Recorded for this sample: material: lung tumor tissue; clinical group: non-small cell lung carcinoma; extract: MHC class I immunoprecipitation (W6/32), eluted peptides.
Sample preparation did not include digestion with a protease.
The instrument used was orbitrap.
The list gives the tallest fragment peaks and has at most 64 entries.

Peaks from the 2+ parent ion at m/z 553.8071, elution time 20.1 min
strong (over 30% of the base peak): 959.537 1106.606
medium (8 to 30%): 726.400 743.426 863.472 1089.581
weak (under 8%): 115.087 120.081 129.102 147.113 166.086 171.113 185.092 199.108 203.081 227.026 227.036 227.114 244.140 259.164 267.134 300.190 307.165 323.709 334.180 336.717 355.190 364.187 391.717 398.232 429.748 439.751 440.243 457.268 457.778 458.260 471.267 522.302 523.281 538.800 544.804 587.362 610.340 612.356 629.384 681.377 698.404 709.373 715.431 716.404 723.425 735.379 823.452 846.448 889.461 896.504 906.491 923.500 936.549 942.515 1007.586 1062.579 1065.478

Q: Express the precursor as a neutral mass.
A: 1105.600 Da, found by subtracting 1.00728 from the m/z and multiplying the difference by 2.

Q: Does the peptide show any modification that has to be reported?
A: None to report.

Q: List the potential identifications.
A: SRKTRNPTF
Confidence in the match: near certain, 99%
Also possible: -

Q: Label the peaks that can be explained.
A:
| m/z | ion |
|---|---|
| 1106.606 | parent |
| 726.400 | b6-NH3 |
| 863.472 | y7 |
| 743.426 | b6 |
| 715.431 | a6 |
| 227.114 | b2-NH3 |
| 823.452 | b7-NH3 |
| 735.379 | y6 |
| 629.384 | b5 |
| 120.081 | Imm-F |
| 612.356 | b5-NH3 |
| 364.187 | y3 |
| 544.804 | parent-H2O(2+) |
| 267.134 | y2 |
| 244.140 | b2 |
| 166.086 | y1 |
| 471.267 | b8(2+) |
| 846.448 | y7-NH3 |

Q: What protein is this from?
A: Phosphatidylinositol 4-phosphate 3-kinase C2 domain-containing subunit alpha (PIK3C2A, O00443), residues 1615 to 1623.

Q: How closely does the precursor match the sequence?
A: From the calculated m/z, 553.8069, an error of +0.4 ppm follows.

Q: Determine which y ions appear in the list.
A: y1, y2, y3, y6 and y7.